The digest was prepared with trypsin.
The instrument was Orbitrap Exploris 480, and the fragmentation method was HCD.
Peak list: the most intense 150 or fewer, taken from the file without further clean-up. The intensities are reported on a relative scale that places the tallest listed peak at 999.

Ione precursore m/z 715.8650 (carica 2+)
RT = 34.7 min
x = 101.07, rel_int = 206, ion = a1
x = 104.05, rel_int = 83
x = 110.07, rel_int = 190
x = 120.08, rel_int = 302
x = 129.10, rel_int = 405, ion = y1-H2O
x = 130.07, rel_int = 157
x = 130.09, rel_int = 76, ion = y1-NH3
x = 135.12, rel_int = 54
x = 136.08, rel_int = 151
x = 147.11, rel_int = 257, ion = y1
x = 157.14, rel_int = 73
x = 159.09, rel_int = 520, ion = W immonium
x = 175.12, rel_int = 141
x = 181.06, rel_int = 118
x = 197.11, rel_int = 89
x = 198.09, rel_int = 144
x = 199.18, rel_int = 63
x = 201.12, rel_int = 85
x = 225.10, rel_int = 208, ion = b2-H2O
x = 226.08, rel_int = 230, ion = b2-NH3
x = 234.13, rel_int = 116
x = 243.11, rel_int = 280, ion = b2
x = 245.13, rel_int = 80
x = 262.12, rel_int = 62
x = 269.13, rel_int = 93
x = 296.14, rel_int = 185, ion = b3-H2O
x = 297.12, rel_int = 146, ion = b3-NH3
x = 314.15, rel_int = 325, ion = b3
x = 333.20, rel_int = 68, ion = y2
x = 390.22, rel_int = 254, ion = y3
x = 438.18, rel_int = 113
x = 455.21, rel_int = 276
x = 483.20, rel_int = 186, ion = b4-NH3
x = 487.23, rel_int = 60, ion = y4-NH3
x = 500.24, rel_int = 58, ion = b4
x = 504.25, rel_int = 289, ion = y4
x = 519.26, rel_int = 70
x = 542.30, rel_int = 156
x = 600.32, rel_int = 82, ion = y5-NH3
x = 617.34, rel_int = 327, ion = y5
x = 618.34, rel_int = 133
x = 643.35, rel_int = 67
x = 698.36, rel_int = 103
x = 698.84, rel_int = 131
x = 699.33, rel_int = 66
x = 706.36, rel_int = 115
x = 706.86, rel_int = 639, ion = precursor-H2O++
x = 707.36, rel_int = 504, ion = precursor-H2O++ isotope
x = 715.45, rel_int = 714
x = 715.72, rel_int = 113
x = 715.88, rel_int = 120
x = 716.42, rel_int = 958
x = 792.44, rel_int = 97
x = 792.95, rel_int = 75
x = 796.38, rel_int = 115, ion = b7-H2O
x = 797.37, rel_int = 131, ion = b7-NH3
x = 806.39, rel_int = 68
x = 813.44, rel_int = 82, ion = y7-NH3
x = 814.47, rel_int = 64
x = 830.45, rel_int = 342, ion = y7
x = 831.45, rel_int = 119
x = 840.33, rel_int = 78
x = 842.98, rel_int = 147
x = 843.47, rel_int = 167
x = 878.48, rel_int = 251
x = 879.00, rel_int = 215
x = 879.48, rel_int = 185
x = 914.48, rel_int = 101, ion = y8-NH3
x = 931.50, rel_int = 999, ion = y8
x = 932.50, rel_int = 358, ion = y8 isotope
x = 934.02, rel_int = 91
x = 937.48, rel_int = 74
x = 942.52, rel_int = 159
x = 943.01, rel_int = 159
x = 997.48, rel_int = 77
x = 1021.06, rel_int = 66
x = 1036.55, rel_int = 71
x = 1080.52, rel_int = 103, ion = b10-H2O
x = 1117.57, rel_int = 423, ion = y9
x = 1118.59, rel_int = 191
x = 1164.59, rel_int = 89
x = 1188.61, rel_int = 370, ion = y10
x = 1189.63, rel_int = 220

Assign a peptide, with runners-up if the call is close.
QNAWTNVLNGWK (99%)